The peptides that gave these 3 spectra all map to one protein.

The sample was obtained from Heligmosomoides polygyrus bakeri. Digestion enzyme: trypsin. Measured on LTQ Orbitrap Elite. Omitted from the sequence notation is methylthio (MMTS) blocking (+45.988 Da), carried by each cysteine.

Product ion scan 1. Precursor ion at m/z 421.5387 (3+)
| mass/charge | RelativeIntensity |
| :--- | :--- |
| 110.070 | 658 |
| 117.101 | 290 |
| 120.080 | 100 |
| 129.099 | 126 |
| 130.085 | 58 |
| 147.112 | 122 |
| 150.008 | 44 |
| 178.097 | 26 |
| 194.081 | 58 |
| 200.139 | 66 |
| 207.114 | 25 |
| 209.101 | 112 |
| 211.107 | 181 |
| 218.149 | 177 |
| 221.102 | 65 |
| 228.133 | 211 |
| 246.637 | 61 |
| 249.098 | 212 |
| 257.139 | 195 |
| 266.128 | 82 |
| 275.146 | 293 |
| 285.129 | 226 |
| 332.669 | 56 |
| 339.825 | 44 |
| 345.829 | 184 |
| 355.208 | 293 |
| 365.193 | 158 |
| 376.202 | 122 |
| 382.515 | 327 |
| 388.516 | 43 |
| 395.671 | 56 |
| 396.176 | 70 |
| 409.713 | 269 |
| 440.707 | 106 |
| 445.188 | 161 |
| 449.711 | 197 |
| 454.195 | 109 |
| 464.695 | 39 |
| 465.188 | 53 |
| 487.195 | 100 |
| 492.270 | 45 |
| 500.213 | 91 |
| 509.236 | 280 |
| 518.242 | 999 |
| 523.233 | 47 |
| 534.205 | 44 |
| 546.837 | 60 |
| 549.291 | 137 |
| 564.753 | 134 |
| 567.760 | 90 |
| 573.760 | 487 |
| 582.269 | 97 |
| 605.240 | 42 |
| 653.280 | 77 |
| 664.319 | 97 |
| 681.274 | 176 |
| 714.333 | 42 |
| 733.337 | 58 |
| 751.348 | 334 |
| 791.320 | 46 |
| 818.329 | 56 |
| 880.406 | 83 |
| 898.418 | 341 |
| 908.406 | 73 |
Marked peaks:
ion	m/z
Imm-H	110.070
Imm-F	120.080
y1-NH3	130.085
y1	147.112
a2	200.139
HA internal	209.101
b2-NH3	211.107
y2	218.149
b2	228.133
y4 2+	246.637
y5 2+	275.146
y9 3+	345.829
y3	355.208
b3	365.193
y10 3+	388.516
y8-H2O 2+	440.707
y8 2+	449.711
HFSN(+0.98) internal	487.195
y4	492.270
y9-H2O 2+	509.236
y9 2+	518.242
b9 2+	523.233
y5	549.291
y10-NH3 2+	573.760
y10 2+	582.269
y6	664.319
y7-H2O	733.337
y7	751.348
y8-H2O	880.406
y8	898.418
b8	908.406
Proposed peptide: VQHFSN(+0.98)GHHAK 99%

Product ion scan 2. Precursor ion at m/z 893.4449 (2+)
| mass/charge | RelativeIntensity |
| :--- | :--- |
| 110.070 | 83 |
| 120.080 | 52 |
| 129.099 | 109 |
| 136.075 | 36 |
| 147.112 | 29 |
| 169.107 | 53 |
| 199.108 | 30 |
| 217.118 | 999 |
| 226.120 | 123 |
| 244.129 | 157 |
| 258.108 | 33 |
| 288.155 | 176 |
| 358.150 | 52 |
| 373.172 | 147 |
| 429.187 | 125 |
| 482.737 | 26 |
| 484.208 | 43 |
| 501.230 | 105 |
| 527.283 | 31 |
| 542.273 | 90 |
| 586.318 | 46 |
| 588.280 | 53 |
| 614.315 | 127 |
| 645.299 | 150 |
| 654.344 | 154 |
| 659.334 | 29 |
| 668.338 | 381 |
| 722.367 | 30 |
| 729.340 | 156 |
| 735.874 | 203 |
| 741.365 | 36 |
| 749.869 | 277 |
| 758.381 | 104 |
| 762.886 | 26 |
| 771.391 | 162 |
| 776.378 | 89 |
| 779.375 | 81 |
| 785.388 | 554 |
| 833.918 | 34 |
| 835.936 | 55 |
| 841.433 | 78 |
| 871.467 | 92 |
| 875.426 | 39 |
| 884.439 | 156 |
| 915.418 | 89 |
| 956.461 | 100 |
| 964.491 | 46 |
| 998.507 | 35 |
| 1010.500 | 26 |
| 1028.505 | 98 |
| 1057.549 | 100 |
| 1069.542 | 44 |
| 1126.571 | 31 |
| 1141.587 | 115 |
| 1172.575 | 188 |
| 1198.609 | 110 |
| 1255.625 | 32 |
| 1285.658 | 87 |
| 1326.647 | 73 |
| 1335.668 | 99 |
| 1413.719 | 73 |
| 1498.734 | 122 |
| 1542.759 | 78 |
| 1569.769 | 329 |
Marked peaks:
ion	m/z
Imm-H	110.070
Imm-Y	136.075
y2-H2O	199.108
y2	217.118
b2-H2O	226.120
b2	244.129
EQ internal	258.108
y3	288.155
GHY internal	358.150
b3	373.172
GHYA internal	429.187
b4-NH3	484.208
b4	501.230
a5	586.318
y5	588.280
b5	614.315
y6	645.299
b11-H2O 2+	659.334
b11 2+	668.338
b6	729.340
b12 2+	749.869
y7	758.381
b13-H2O 2+	776.378
b13 2+	785.388
b14 2+	833.918
y14 2+	835.936
y8	871.467
precursor-H2O 2+	884.439
b7	915.418
b8-H2O	1010.500
b8	1028.505
y9	1057.549
b9	1141.587
y10	1172.575
b10	1198.609
y11	1285.658
b11	1335.668
y12	1413.719
b12	1498.734
y13	1542.759
b13	1569.769
Proposed peptide: DKEQIDWLLGHYAPT 99%

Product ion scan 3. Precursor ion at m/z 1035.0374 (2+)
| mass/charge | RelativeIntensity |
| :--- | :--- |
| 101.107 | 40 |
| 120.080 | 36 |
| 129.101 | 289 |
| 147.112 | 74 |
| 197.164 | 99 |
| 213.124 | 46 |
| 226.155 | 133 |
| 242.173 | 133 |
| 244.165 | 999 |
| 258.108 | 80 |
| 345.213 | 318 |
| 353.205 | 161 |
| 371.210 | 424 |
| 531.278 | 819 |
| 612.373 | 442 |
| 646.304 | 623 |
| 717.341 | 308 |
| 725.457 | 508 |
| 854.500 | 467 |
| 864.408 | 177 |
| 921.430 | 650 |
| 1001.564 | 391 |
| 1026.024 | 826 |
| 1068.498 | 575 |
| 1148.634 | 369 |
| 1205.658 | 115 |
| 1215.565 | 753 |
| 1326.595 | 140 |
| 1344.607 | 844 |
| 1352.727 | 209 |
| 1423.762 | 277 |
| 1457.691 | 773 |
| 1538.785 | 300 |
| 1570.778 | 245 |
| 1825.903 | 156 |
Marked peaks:
ion	m/z
a1	101.107
Imm-F	120.080
y1-H2O	129.101
y1	147.112
y2-H2O	226.155
y2	244.165
EQ internal	258.108
y3	345.213
y5	531.278
b5	612.373
y6	646.304
y7	717.341
b6	725.457
b7	854.500
y8	864.408
y9	921.430
b8	1001.564
precursor-H2O 2+	1026.024
y10	1068.498
b9	1148.634
b10	1205.658
y11	1215.565
y12-H2O	1326.595
y12	1344.607
b11	1352.727
b12	1423.762
y13	1457.691
b13	1538.785
y14	1570.778
b16	1825.903
Proposed peptide: KLEQLLEFFGFAN(+0.98)GETPK 99%

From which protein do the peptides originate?
C-type lectin domain-containing protein (HPBE_LOCUS14505, A0A3P7ZD72).

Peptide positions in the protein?
VQHFSNGHHAK (114-124), DKEQIDWLLGHYAPT (163-177), KLEQLLEFFGFANGETPK (280-297).

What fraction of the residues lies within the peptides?
44 of 1166 amino acid residues (4%).